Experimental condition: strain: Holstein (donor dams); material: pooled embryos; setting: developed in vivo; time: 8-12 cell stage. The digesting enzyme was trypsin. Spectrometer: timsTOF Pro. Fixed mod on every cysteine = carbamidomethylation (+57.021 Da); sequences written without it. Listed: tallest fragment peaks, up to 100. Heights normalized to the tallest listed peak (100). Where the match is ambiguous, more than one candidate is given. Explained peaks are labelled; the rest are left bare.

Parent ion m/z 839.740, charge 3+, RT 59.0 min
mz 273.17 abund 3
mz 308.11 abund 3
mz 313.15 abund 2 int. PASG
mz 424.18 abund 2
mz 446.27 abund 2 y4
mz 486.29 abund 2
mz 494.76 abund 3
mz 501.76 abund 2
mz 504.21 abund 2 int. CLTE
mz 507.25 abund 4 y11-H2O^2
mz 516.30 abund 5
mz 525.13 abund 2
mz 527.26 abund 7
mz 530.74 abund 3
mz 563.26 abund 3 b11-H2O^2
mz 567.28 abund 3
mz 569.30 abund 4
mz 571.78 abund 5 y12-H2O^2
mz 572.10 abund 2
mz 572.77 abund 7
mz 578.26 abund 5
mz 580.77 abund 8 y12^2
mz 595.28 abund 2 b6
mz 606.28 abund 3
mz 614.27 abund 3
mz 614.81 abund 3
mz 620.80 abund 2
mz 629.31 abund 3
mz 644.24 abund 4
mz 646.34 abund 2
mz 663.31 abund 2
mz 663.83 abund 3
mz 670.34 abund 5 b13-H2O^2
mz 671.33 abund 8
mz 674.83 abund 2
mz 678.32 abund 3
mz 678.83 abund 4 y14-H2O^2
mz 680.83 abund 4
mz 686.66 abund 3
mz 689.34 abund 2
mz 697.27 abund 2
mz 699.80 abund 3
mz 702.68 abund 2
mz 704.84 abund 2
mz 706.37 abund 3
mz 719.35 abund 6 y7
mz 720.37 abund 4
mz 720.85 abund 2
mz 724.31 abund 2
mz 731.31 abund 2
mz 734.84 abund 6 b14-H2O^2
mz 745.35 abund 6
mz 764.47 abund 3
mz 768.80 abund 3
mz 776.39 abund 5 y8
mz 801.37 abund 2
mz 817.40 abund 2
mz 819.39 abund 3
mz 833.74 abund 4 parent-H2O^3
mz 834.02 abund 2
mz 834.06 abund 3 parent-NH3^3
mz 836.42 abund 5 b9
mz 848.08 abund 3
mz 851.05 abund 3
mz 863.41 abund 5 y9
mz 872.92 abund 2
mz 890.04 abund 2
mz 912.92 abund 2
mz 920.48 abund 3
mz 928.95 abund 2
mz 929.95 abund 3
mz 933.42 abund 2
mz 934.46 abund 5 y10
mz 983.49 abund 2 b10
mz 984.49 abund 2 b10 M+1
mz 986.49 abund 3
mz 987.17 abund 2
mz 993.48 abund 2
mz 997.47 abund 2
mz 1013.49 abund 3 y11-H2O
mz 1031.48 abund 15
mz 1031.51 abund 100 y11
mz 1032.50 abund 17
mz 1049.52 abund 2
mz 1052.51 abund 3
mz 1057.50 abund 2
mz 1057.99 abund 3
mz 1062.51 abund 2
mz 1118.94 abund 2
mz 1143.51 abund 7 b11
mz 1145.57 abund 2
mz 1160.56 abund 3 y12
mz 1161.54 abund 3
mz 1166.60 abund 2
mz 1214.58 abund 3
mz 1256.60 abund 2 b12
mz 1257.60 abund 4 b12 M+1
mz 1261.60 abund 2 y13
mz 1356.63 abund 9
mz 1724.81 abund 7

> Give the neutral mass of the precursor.
Evaluating 3 × (m/z − 1.00728) gives 2516.198 Da.

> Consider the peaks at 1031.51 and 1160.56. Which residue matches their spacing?
The peaks are 129.05 apart, matching glutamate (E) with residue mass 129.04.

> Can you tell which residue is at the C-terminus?
Arginine, symbol R.

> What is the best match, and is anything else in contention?
LASGEHVAAFCLTEPASGSDAASIR
Match confidence: very strong

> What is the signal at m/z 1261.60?
m/z 1261.60, ion y13, the last 13 residues (TEPASGSDAASIR), charge 1+.

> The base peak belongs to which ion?
mz=1031.51; ion=y11; description=the last 11 residues (PASGSDAASIR), charge 1+